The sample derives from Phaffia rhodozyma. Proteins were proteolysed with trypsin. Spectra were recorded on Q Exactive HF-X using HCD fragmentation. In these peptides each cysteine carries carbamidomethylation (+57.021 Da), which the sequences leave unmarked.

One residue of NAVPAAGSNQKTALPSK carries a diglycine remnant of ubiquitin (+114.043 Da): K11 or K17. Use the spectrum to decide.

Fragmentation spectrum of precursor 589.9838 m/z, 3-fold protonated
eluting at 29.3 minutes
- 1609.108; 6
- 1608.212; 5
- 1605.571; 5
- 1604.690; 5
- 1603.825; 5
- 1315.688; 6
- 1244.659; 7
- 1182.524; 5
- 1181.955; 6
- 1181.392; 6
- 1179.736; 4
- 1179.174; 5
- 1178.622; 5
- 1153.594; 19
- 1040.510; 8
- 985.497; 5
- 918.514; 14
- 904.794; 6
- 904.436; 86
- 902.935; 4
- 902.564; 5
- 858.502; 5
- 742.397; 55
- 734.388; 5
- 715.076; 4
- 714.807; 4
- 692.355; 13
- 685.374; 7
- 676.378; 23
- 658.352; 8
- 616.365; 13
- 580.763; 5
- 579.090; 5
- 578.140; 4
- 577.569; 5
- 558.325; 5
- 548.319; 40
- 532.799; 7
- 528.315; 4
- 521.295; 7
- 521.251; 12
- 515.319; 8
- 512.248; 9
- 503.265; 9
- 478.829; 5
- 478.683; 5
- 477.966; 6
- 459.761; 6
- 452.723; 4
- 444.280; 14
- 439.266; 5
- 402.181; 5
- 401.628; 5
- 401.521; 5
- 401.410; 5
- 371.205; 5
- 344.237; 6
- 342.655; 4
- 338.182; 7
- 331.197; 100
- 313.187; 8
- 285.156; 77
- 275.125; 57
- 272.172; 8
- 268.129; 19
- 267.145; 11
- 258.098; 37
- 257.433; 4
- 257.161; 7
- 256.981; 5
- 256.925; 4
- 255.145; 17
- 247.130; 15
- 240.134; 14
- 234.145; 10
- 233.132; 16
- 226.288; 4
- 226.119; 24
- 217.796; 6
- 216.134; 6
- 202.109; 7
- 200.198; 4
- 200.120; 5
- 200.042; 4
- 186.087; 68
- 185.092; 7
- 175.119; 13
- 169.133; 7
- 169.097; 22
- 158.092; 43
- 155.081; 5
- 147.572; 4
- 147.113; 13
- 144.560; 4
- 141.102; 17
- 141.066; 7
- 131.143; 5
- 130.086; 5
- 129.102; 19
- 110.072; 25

The answer is K11, corresponding to NAVPAAGSNQK(gg)TALPSK. The assignment to K11 agrees with y1 at 147.113, y3 at 331.197 and y4 at 444.280, while the assignment to K17 does not.

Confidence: 99%
Fragment assignments: {"147.11": "y1", "234.15": "y2", "331.20": "y3", "444.28": "y4", "515.32": "y5", "616.37": "y6", "858.50": "y7", "1244.66": "y11", "1315.69": "y12", "658.35": "y12++", "742.40": "y14++", "186.09": "b2", "285.16": "b3", "129.10": "y1-H2O", "130.09": "y1-NH3", "216.13": "y2-H2O", "313.19": "y3-H2O", "267.15": "b3-H2O", "268.13": "b3-NH3", "1603.83": "b16-H2O", "158.09": "a2", "257.16": "a3", "240.13": "int PAA", "528.32": "int K(gg)TAL"}